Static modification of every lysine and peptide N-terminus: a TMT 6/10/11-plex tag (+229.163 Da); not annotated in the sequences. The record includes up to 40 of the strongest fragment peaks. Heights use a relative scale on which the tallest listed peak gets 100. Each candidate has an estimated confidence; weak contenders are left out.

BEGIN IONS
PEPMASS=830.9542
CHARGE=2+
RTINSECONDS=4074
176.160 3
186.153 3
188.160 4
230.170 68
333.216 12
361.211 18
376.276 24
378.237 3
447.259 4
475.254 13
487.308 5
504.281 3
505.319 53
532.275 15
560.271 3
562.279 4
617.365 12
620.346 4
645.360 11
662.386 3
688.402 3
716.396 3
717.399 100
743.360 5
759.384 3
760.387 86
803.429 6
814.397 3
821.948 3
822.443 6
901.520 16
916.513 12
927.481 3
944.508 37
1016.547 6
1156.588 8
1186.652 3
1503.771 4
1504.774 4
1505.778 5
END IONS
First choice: MNGLDAIPDEK
P(correct): 99%
Modifications: only the fixed ones
Elemental formula: C66[13C]8H123N15[15N]2O23S
Monoisotopic mass: 1659.8908 Da
Cleavages seen: 9 of 10
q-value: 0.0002
Order not shown by the fragments: A6-I7
Fragment matches: 230.170 [cleaved tag]; 333.216 [a1]; 361.211 [b1]; 376.276 [y1]; 447.259 [a2]; 475.254 [b2]; 487.308 [y2-H2O]; 504.281 [a3]; 505.319 [y2]; 532.275 [b3]; 617.365 [a4]; 620.346 [y3]; 645.360 [b4]; 717.399 [y4]; 743.360 [b5-NH3]; 760.387 [b5]; 814.397 [b6-NH3]; 821.948 [parent-H2O++]; 822.443 [parent-NH3++]; 901.520 [y6]; 916.513 [a7]; 927.481 [b7-NH3]; 944.508 [b7]; 1016.547 [y7]; 1156.588 [b9]; 1186.652 [y9]

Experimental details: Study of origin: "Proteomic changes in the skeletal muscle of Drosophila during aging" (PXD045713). Organism: Drosophila melanogaster. Experimental condition: run type: fraction series; strain: w1118; material: thorax (skeletal muscle), male; mixed conditions: age 1 week and 8 weeks; fraction: 13. Proteolysis: trypsin. The measurements used Orbitrap Fusion as the mass spectrometer and HCD for fragmentation.